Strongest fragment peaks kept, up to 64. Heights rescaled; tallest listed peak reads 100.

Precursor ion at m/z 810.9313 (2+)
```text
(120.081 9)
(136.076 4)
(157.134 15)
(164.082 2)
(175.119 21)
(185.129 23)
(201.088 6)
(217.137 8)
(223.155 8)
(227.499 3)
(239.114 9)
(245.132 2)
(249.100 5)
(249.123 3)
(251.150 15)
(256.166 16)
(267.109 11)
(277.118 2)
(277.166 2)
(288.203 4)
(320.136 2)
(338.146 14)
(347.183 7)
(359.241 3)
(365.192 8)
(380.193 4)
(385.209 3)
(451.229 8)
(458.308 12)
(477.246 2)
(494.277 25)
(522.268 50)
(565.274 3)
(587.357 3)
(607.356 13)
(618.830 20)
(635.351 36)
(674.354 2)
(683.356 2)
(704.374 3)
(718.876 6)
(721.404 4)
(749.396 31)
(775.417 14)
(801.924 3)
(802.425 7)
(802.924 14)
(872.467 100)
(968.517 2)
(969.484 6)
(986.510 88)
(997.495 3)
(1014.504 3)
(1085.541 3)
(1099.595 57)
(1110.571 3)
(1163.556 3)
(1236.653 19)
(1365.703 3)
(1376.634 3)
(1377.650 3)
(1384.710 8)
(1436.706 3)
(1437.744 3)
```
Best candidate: ALAEHLNPGMEVALR [near certain, 99%]
Modifications: none
Calculated monoisotopic mass: 1619.8454 Da
Error: +1.7 ppm
Share of listed intensity explained: 87%
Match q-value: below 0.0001
Organism: Paracoccus denitrificans
Order not shown by the fragments: A1-L2, G9-M10
Ions assigned:
m/z 157.13: a2
m/z 175.12: y1
m/z 185.13: b2
m/z 201.09: internal-AE
m/z 223.16: internal-HL-CO
m/z 239.11: internal-EH-CO
m/z 249.10: internal-EH-H2O
m/z 251.15: internal-HL
m/z 256.17: b3
m/z 267.11: internal-EH
m/z 288.20: y2
m/z 320.14: internal-AEH-H2O
m/z 338.15: internal-AEH
m/z 359.24: y3
m/z 365.19: internal-HLN
m/z 380.19: internal-EHL
m/z 385.21: b4
m/z 451.23: internal-LAEH
m/z 458.31: y4
m/z 494.28: a5
m/z 522.27: b5
m/z 587.36: y5
m/z 607.36: a6
m/z 618.83: y11²⁺
m/z 635.35: b6
m/z 683.36: y12²⁺
m/z 718.88: y13²⁺
m/z 721.40: a7
m/z 749.40: b7
m/z 775.42: y7
m/z 801.92: p-H2O²⁺
m/z 802.43: p-NH3²⁺
m/z 872.47: y8
m/z 969.48: y9-NH3
m/z 986.51: y9
m/z 1099.60: y10
m/z 1163.56: b11
m/z 1236.65: y11
m/z 1365.70: y12

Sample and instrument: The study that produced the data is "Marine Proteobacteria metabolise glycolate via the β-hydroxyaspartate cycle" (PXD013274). The sample comes from Paracoccus denitrificans PD1222. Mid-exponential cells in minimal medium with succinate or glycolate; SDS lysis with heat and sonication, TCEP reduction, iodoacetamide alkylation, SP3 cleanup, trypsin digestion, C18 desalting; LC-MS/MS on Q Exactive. The sample: strain: PD1222; material: cells; time: mid-exponential phase; extract: SDS lysate, tryptic peptides (SP3). The peptides result from digestion with trypsin. Acquisition instrument: Q Exactive.